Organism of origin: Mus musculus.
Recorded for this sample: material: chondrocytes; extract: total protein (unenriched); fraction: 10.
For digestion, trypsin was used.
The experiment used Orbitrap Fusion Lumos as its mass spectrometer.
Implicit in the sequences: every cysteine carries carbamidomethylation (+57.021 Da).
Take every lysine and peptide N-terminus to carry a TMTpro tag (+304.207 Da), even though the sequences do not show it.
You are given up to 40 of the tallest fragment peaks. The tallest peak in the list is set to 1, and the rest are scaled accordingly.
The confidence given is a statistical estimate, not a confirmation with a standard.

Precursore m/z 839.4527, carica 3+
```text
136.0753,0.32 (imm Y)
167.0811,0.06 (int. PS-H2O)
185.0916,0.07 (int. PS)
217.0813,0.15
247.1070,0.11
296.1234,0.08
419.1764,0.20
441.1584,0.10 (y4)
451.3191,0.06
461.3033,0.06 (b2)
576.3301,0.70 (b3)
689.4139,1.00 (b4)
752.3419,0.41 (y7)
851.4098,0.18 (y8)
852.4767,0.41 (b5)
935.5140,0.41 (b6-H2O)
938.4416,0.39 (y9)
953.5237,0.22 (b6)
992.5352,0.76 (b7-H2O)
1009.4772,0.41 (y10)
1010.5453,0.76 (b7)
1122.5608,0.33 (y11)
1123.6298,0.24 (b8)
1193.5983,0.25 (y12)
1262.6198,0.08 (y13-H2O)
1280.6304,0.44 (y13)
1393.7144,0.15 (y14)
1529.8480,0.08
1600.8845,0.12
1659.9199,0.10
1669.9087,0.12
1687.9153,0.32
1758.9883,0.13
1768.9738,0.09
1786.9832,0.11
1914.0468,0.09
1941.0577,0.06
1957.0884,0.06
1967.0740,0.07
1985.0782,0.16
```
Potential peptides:
1) GVDIYTGLLSALASVPTLPSES and a sodium ion in place of a proton (+21.982 Da), position not fixed by the fragments | probable, 90%
Source protein: N-acyl-aliphatic-L-amino acid amidohydrolase (Acy1, A0A0R4J050); Position in protein: 387-408; Protein's organism: Mus musculus